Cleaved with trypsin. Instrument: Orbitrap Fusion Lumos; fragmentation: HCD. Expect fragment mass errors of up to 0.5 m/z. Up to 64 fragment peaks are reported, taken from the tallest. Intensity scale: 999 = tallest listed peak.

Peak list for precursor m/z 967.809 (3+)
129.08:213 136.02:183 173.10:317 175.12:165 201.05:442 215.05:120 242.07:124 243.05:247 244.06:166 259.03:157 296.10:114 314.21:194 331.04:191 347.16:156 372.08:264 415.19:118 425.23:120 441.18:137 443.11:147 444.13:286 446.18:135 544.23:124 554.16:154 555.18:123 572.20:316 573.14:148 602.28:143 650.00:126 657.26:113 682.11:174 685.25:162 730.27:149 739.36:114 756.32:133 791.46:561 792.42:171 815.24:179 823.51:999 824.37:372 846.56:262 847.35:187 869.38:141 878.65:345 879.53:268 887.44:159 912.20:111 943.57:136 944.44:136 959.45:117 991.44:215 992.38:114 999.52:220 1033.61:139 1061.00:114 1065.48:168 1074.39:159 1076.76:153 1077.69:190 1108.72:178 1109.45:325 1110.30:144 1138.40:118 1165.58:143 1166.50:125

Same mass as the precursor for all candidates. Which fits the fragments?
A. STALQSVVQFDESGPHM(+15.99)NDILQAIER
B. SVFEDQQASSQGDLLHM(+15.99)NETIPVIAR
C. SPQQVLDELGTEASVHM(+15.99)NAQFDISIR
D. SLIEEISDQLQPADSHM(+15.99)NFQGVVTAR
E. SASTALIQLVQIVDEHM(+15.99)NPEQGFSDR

Select D (SLIEEISDQLQPADSHM(+15.99)NFQGVVTAR).

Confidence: 0.99
Ions assigned: 823.51 y15^2+; 201.05 b2; 1109.45 y20^2+; 173.10 a2; 572.20 b5; 991.44 y9; 314.21 b3; 1065.48 y19^2+; 175.12 y1; 685.25 b6; 887.44 b8 or y16^2+; 347.16 y3; 554.16 b5-H2O; 730.27 y7; 573.14 b5 M+1; 443.11 b4; 602.28 y6; 1165.58 y21^2+; 869.38 b8-H2O; 944.44 y17^2+; 446.18 y4; 425.23 b4-H2O; 1138.40 y10; 415.19 a4; 296.10 b3-H2O; 739.36 y13^2+; 992.38 y9 M+1